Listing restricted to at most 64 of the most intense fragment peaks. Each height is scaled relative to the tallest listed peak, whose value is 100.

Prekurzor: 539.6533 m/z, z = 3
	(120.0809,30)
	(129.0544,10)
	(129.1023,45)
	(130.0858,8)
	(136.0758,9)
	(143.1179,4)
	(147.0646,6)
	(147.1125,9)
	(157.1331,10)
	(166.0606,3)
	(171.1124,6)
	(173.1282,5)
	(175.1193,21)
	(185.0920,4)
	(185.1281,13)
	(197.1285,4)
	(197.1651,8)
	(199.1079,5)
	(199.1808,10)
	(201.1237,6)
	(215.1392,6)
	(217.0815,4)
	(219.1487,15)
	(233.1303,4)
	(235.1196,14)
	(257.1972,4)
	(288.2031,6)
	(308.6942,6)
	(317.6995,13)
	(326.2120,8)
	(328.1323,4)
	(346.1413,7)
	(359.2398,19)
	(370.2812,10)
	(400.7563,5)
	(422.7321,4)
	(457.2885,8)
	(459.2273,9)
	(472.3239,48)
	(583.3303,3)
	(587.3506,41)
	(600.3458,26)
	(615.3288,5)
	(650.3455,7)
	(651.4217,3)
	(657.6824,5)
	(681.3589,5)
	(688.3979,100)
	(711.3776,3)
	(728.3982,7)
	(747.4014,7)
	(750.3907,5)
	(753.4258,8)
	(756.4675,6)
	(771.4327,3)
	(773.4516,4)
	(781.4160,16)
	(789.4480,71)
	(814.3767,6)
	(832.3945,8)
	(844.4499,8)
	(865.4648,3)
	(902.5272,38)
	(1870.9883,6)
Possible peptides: {"KKLPTM(+15.99)LTTDLALR": "99%"}
Molecular formula: C71H129N19O21S | Calculated mass: 1615.9331 Da | Mass error: +3.1 ppm | Matched intensity: 60% | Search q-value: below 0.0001 | Observed mass: 1615.938 Da | Order not fixed by the main ion series: P4-M6
Annotated peaks:
129.1023 → b2++
157.1331 → int. LA-CO
171.1124 → int. PT-CO
175.1193 → y1
185.1281 → int. LA
197.1285 → int. LT-H2O
199.1079 → int. PT
215.1392 → int. LT
217.0815 → int. TD
257.1972 → b2
288.2031 → y2
328.1323 → int. PTM(+15.99)-H2O
346.1413 → int. PTM(+15.99)
359.2398 → y3
370.2812 → b3
459.2273 → int. LPTM(+15.99)
472.3239 → y4
587.3506 → y5
615.3288 → y11-H2O++
651.4217 → b6-CH4SO
688.3979 → y6
771.4327 → y7-H2O
789.4480 → y7
902.5272 → y8

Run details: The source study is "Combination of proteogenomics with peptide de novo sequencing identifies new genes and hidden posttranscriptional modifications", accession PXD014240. The analysed material came from Sordaria macrospora. Conditions of this sample: strain: R19027 (wild type); genotype: wild type; genome: PRJNA391581; material: mycelium; time: 7 days; medium: BMM liquid medium; method: trypsin digestion, pH 8. Cleavage enzyme: trypsin.